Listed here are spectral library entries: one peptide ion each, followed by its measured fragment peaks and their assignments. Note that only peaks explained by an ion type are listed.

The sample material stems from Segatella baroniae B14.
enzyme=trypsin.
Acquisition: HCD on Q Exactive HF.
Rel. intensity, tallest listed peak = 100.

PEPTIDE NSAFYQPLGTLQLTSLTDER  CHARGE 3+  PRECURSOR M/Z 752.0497
(175.119; 17) y1
(185.056; 7) b2-NH3
(202.082; 31) b2
(226.119; 7) internal QP
(242.149; 12) internal LQ
(255.108; 8) b3-H2O
(256.093; 7) b3-NH3
(273.119; 37) b3
(292.129; 10) internal YQ
(304.162; 60) y2
(369.214; 8) internal PLGT
(420.189; 17) b4
(520.234; 26) y4
(583.255; 8) b5
(610.358; 22) internal PLGTLQ
(633.319; 26) y5
(694.281; 10) b6-NH3
(711.309; 16) b6
(720.352; 60) y6
(763.410; 8) y14-H2O++
(772.421; 15) y14++
(803.395; 8) y7-H2O
(821.400; 100) y7
(827.443; 8) y15-H2O++
(916.481; 8) y8-H2O
(934.484; 68) y8
(1044.528; 11) y9-H2O
(1045.518; 20) y9-NH3
(1062.540; 55) y9
(1175.628; 16) y10
(1333.699; 21) y12
(1525.831; 7) y14-H2O
(1543.824; 13) y14
Probability: 99%

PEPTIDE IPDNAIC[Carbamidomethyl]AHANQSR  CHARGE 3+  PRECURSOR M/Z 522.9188
(110.072; 25) imm H
(133.043; 6) imm C(cam)
(158.092; 8) y1-NH3
(175.119; 10) y1
(183.149; 7) a2
(185.092; 26) internal PD-CO
(186.087; 9) internal NA
(213.087; 32) internal PD
(230.077; 25) internal DN
(262.151; 7) y2
(299.171; 9) internal NAI
(301.114; 34) internal DNA
(327.129; 28) internal PDN
(356.678; 24) y6++
(390.210; 7) y3
(392.194; 7) y7++
(398.167; 33) internal PDNA
(414.197; 5) internal DNAI
(463.701; 5) y8-NH3++
(472.212; 40) y8++
(483.257; 10) a5
(485.225; 82) y13+++
(494.222; 5) b5-NH3
(504.256; 32) y4
(511.250; 10) b5
(528.754; 38) y9++
(564.273; 28) y10++
(575.290; 75) y5
(612.782; 10) y11-NH3++
(621.294; 50) y11++
(669.801; 5) y12-H2O++
(670.296; 17) y12-NH3++
(678.807; 82) y12++
(712.349; 58) y6
(718.822; 7) y13-NH3++
(727.334; 38) y13++
(783.387; 44) y7
(926.390; 6) y8-NH3
(943.417; 100) y8
(1056.501; 25) y9
(1127.542; 7) y10
Probability: 99%